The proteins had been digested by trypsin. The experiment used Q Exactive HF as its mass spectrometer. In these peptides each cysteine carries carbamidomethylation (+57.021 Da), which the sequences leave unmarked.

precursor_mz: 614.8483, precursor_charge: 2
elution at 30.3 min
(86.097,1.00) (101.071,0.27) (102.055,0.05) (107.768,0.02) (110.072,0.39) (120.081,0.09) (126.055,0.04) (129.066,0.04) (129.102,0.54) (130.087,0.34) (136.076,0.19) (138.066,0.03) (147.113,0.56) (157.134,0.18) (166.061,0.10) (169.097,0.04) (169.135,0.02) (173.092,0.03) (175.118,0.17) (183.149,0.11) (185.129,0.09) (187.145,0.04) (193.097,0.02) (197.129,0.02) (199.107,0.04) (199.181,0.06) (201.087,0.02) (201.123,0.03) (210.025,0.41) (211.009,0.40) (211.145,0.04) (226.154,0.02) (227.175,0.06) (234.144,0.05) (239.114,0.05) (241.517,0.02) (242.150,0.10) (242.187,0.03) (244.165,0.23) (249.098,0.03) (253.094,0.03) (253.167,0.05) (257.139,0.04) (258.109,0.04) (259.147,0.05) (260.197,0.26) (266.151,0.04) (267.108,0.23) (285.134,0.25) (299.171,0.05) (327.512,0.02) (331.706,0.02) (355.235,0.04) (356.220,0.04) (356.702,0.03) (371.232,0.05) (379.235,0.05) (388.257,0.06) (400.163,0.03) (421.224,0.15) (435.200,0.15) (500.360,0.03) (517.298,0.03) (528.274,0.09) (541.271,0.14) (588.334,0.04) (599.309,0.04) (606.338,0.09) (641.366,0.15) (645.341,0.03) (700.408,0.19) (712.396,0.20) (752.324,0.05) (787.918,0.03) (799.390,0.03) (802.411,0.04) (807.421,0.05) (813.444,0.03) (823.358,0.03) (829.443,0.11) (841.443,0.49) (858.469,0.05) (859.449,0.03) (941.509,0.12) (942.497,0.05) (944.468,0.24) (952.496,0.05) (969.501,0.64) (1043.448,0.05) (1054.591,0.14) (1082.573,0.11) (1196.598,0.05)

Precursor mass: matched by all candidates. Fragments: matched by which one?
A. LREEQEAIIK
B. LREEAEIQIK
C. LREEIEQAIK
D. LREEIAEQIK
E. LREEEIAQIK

Final answer: D, LREEIAEQIK.

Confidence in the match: 0.99
Assigned peaks:
ion	m/z
immonium L/I	86.097
b8	969.501
y1	147.113
y1-H2O	129.102
b7	841.443
y1-NH3	130.087
immonium Q	101.071
y2	260.197
b6	712.396
int. IA-CO	157.134
b7(2+)	421.224
b5	641.366
a9	1054.591
a8	941.509
b9	1082.573
int. QI	242.150
b4	528.274
int. IA	185.129
p-NH3(2+)	606.338
y3	388.257
b2-NH3	253.167
immonium E	102.055
y3-NH3	371.232
y5	588.334
int. EQ	258.109
y4	517.298
y7-NH3	813.444
b6(2+)	356.702
int. AE-CO	173.092
y2-H2O	242.187
int. AE	201.087